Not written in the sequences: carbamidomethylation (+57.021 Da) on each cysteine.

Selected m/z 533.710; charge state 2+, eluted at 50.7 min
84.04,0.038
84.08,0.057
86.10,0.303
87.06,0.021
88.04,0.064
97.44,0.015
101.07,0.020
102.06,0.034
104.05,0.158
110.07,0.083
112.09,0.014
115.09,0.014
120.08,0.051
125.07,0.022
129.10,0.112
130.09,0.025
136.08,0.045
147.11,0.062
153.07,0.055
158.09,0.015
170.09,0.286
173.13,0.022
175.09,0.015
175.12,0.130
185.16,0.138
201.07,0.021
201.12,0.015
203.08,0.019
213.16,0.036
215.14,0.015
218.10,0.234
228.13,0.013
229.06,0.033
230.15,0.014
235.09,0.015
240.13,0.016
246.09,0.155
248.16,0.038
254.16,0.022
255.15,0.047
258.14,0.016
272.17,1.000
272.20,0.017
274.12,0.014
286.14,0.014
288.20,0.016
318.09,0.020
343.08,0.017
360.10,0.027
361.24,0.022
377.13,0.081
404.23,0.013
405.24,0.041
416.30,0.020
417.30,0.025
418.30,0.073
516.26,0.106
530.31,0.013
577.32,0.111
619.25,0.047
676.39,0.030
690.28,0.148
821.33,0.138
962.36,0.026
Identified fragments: no ion series assigned
Peptide call: unassigned
Observed mass: 1065.405 Da

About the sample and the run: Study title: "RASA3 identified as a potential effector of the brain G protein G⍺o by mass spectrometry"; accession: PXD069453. The material is from Mus musculus. The sample: material: whole brain lysate immunoprecipitate; treatment: control IgG IP; extract: gel plug in-gel tryptic digest. Protein digestion was performed with trypsin. Peptides were fragmented with HCD and the spectra were recorded on Q Exactive Plus.